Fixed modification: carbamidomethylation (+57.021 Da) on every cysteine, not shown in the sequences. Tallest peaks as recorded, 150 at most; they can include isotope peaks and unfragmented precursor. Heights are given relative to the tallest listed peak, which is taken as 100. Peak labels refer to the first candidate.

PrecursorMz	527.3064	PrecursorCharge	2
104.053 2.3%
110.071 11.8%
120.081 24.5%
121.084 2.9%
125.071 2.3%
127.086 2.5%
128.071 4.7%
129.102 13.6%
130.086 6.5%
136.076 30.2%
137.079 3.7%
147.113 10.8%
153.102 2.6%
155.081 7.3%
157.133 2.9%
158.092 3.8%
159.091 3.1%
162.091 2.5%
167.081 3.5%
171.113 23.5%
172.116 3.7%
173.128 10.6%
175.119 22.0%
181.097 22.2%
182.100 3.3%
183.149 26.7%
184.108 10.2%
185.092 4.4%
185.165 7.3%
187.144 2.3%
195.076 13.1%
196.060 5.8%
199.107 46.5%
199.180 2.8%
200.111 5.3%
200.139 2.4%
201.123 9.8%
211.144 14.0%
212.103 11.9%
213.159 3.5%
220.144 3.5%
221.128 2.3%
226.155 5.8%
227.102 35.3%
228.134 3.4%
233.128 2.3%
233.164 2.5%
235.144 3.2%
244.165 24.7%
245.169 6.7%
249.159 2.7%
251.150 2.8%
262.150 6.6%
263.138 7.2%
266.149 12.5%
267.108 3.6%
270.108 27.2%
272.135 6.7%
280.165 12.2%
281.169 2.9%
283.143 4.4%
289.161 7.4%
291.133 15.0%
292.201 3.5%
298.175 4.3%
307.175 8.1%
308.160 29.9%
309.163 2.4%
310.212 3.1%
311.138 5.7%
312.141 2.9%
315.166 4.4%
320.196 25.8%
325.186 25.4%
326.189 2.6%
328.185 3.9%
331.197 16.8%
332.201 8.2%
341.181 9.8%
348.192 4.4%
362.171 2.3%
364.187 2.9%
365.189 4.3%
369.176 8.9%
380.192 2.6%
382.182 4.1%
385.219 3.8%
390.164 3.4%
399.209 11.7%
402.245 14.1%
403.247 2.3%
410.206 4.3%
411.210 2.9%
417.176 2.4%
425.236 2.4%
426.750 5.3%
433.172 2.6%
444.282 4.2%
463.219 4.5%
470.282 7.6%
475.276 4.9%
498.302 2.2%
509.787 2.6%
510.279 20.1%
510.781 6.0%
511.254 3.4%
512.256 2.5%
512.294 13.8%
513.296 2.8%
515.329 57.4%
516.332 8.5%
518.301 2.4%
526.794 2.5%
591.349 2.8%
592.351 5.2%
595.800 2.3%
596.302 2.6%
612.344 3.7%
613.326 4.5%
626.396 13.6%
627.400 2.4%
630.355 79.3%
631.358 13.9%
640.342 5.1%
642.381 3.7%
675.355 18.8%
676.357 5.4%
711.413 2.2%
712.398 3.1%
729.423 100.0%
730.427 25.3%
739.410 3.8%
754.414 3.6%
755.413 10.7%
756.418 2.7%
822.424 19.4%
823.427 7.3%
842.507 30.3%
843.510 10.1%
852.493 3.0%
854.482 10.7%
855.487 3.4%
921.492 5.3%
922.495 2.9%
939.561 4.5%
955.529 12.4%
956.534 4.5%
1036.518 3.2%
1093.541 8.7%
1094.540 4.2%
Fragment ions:
y6+ 729.42
y5+ 630.36
y7+ 842.51
b3-NH3+ 308.16
b3+ 325.19
y6+ M+1 730.43
y1+ 175.12
y3+ 402.25
y5+ M+1 631.36
b2-NH3+ 195.08
b2+ 212.10
a2+ 184.11
y7+ M+1 843.51
b3-H2O+ 307.18
y8++ 470.28
y2+ 289.16
y2-NH3+ 272.14
y8+ 939.56
y5-NH3+ 613.33
internal VEV 328.19
y3-NH3+ 385.22
y1-NH3+ 158.09
y5-H2O+ 612.34
y6-NH3+ 712.40
internal PIV 310.21
b3+ M+1 326.19
p-H2O++ 518.30
b3-NH3+ M+1 309.16
y3+ M+1 403.25
y6-H2O+ 711.41
Leading candidate: NPIVEVLNR [99%]
PTMs: none
Precursor mass error: +0.4 ppm
Matched intensity: 32%
Bond coverage: 7 of 8
Neutral mass: 1052.598 Da
Order not shown by the fragments: E5-V6

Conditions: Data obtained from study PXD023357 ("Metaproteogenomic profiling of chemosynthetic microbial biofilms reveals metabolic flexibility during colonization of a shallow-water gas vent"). Sample details: organism: microbial mat metagenome (Epsilon- and Gammaproteobacteria); material: filamentous microbial biofilm; setting: shallow-water marine gas vent, about 3 m depth; extract: total protein, Laemmli buffer and urea, in-gel trypsin digest; method: label-free nanoLC-MS/MS, C18, Q Exactive HF, data-dependent acquisition. Cleaved with trypsin.